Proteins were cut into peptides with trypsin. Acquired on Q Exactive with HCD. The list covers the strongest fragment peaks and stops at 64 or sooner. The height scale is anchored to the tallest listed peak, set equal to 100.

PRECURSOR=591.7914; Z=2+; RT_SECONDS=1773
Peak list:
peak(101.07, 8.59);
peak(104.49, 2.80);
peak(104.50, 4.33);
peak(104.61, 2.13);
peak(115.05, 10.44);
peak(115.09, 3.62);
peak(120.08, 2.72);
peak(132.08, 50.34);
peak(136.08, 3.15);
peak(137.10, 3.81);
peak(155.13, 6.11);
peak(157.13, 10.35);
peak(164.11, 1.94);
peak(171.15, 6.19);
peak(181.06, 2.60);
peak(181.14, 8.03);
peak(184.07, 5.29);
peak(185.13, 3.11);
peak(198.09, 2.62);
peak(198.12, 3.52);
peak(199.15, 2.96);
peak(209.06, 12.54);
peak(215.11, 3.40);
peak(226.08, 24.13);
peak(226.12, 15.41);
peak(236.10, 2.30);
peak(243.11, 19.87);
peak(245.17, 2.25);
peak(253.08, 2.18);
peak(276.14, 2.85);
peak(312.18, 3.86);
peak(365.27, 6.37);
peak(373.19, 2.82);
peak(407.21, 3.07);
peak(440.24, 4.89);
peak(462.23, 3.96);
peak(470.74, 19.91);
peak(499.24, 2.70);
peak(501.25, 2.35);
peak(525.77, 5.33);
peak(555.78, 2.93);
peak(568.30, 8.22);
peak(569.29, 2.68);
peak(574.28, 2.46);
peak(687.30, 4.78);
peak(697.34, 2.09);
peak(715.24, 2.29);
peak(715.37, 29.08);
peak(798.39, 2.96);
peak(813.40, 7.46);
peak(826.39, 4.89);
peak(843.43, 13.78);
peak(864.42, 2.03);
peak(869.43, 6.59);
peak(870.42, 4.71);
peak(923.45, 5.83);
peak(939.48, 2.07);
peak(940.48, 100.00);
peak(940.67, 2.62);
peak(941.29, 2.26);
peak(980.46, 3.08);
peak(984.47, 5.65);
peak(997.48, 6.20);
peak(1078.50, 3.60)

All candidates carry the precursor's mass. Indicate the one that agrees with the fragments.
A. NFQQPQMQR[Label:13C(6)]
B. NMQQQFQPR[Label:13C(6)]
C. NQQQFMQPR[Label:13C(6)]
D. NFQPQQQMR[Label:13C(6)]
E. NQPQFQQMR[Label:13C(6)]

E = NQPQFQQMR[Label:13C(6)]. Matched b and y ions: 3 for A, 1 for B, 4 for C, 4 for D and 9 for E.

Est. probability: 99%
Fragment matches:
940.48  y7
715.37  y5
226.08  b2-NH3
470.74  y7^2
243.11  b2
226.12  internal QP
843.43  y6
101.07  imm. Q
568.30  y4
181.14  y1
923.45  y7-NH3
440.24  y3
826.39  y6-NH3
462.23  y7-NH3^2
312.18  y2
198.12  internal QP-CO
215.11  a2
276.14  internal QF
373.19  internal PQF
120.08  imm. F
501.25  internal QPQF
164.11  y1-NH3